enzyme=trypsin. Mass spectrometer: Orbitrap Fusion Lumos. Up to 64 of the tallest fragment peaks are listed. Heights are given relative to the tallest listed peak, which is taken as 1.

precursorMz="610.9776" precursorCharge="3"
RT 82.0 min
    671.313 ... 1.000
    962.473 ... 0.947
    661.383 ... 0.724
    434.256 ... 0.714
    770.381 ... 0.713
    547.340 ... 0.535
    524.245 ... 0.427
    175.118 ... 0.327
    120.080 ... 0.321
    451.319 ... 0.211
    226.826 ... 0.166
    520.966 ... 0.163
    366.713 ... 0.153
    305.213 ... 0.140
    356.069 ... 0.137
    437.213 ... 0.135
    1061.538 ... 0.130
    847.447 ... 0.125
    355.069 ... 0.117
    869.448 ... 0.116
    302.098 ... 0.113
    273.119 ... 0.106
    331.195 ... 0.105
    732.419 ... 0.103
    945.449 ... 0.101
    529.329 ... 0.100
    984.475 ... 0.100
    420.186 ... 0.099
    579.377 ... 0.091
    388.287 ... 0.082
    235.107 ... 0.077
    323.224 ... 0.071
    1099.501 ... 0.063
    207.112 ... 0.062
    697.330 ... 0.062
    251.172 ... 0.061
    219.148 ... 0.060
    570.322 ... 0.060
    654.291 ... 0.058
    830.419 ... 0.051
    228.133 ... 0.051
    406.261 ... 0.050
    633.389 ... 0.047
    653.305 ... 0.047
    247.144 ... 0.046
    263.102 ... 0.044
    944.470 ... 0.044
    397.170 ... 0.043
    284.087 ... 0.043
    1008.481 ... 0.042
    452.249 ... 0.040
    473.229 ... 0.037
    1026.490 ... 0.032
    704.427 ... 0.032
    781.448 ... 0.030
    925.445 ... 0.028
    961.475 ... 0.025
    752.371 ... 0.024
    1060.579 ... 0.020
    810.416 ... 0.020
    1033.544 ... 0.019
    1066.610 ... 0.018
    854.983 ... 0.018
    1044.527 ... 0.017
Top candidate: [TMTpro]-ELNADDVVFSFDR
Conf.: 99%
Not ruled out: none
Modifications: a TMTpro tag on the N-terminus
Formula: C75[13C]7H124N18[15N]2O27
Error: -0.6 ppm
Explained intensity: 81%
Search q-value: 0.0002
Peaks accounted for:
    671.313 ... 1.000 [y5]
    962.473 ... 0.947 [b6]
    661.383 ... 0.724 [b3]
    434.256 ... 0.714 [b1]
    770.381 ... 0.713 [y6]
    547.340 ... 0.535 [b2]
    524.245 ... 0.427 [y4]
    175.118 ... 0.327 [y1]
    120.080 ... 0.321 [imm F]
    451.319 ... 0.211 [none]
    226.826 ... 0.166 [none]
    520.966 ... 0.163 [none]
    366.713 ... 0.153 [none]
    305.213 ... 0.140 [cleaved tag]
    356.069 ... 0.137 [none]
    437.213 ... 0.135 [y3]
    1061.538 ... 0.130 [b7]
    847.447 ... 0.125 [b5]
    355.069 ... 0.117 [none]
    869.448 ... 0.116 [y7]
    302.098 ... 0.113 [int. ADD]
    273.119 ... 0.106 [y2-NH3]
    331.195 ... 0.105 [none]
    732.419 ... 0.103 [b4]
    945.449 ... 0.101 [b6-NH3]
    529.329 ... 0.100 [b2-H2O]
    984.475 ... 0.100 [y8]
    420.186 ... 0.099 [y3-NH3]
    579.377 ... 0.091 [none]
    388.287 ... 0.082 [none]
    235.107 ... 0.077 [int. FS]
    323.224 ... 0.071 [none]
    1099.501 ... 0.063 [y9]
    207.112 ... 0.062 [int. FS-CO]
    697.330 ... 0.062 [none]
    251.172 ... 0.061 [none]
    219.148 ... 0.060 [int. VF-CO]
    570.322 ... 0.060 [none]
    654.291 ... 0.058 [y5-NH3]
    830.419 ... 0.051 [b5-NH3]
    228.133 ... 0.051 [int. LN]
    406.261 ... 0.050 [a1]
    633.389 ... 0.047 [a3]
    653.305 ... 0.047 [y5-H2O]
    247.144 ... 0.046 [int. VF]
    263.102 ... 0.044 [int. FD]
    944.470 ... 0.044 [b6-H2O]
    397.170 ... 0.043 [none]
    284.087 ... 0.043 [none]
    1008.481 ... 0.042 [none]
    452.249 ... 0.040 [none]
    473.229 ... 0.037 [none]
    1026.490 ... 0.032 [none]
    704.427 ... 0.032 [a4]
    781.448 ... 0.030 [none]
    925.445 ... 0.028 [none]
    961.475 ... 0.025 [none]
    752.371 ... 0.024 [y6-H2O]
    1060.579 ... 0.020 [none]
    810.416 ... 0.020 [none]
    1033.544 ... 0.019 [a7]
    1066.610 ... 0.018 [none]
    854.983 ... 0.018 [none]
    1044.527 ... 0.017 [none]